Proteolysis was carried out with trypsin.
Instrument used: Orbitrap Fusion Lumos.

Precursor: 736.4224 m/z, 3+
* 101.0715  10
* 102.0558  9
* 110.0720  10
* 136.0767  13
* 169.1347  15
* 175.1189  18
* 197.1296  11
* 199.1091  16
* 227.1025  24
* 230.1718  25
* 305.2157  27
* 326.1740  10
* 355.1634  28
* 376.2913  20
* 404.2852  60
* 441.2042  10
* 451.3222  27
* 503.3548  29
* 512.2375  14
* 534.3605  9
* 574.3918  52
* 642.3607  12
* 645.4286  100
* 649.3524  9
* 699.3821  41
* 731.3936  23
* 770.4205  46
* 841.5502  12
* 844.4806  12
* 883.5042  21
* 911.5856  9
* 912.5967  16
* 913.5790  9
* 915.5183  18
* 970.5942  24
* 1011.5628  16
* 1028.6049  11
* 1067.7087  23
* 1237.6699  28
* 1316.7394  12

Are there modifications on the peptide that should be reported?
Modified: yes (a TMTpro tag on the N-terminus).

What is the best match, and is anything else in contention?
(+304.21)-VVAAPVEPEQLAGPELQR (secure)

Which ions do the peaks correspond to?
| m/z | ion |
|---|---|
| 101.0715 | immonium Q |
| 102.0558 | immonium E |
| 169.1347 | int(PV-CO) |
| 175.1189 | y1 |
| 197.1296 | int(PV) |
| 199.1091 | int(EP-CO) |
| 227.1025 | int(EP) |
| 305.2157 | cleaved tag |
| 326.1740 | int(PVE) |
| 355.1634 | int(PEQ) |
| 376.2913 | a1 |
| 404.2852 | b1 |
| 503.3548 | b2 |
| 574.3918 | b3 |
| 642.3607 | y5 |
| 645.4286 | b4 |
| 699.3821 | y6 |
| 770.4205 | y7 |
| 841.5502 | b6 |
| 883.5042 | y8 |
| 970.5942 | b7 |
| 1011.5628 | y9 |
| 1237.6699 | y11 |

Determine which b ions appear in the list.
b1, b2, b3, b4, b6 and b7.